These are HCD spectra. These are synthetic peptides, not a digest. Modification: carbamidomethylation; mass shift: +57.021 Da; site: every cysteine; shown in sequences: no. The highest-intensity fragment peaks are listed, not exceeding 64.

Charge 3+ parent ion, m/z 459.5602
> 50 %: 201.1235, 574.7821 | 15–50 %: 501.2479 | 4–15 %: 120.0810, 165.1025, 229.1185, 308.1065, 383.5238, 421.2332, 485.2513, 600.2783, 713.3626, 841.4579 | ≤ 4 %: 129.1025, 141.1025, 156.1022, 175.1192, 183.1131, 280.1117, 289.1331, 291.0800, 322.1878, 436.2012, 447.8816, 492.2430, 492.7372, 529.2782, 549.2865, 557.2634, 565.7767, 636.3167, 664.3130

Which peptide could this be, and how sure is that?
DIFCKLDYFR [0.99]

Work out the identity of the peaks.
  120.0810 imm(F)
  175.1192 y(1)
  201.1235 a(2)
  229.1185 b(2)
  280.1117 internal FC-CO
  289.1331 internal CK
  308.1065 internal FC
  322.1878 y(2)
  383.5238 y(8)^3
  421.2332 y(6)^2
  436.2012 internal FCK
  485.2513 y(3)
  492.2430 y(7)-H2O^2
  492.7372 y(7)-NH3^2
  501.2479 y(7)^2
  549.2865 internal IFCK
  565.7767 y(8)-H2O^2
  574.7821 y(8)^2
  600.2783 y(4)
  636.3167 a(5)
  664.3130 b(5)
  713.3626 y(5)
  841.4579 y(6)